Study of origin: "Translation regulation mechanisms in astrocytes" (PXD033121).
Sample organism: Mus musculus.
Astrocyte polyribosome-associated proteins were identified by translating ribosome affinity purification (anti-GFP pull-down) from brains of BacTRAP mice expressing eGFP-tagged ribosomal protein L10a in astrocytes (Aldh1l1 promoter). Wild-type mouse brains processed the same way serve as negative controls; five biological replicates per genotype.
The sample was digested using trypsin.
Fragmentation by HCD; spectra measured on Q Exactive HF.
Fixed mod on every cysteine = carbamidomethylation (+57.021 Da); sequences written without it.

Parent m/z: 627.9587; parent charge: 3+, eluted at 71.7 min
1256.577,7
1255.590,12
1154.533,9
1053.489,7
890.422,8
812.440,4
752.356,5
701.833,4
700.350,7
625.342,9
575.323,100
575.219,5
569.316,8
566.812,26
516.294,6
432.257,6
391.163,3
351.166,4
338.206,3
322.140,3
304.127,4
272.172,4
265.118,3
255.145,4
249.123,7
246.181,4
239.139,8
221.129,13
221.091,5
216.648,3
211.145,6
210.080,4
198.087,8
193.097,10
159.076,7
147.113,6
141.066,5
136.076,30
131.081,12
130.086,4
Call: ASGYTFTTYW(+3.99)MHWVK, 90%
Molecular formula: C90H120N20O23S | Monoisotopic mass: 1880.8556 Da | Precursor error: -0.7 ppm | Explained intensity: 39% | Bonds covered: 12 of 14 | Protein: ScFv 6H8 protein (scFv 6H8, Q7TQM2) | Location: 24-38 | Neutral mass: 1880.854 Da | Residues the ladder does not order: A1-S2, G3-Y4
Ions assigned: 147.113 = y1; 246.181 = y2; 432.257 = y3; 569.316 = y4; 700.350 = y5; 890.422 = y6; 1053.489 = y7; 1154.533 = y8; 1255.590 = y9; 701.833 = y10²⁺; 752.356 = y11²⁺; 159.076 = b2; 130.086 = y1-NH3; 141.066 = b2-H2O; 198.087 = b3-H2O; 131.081 = a2; 304.127 = int. GYT-H2O; 322.140 = int. GYT; 136.076 = Y immonium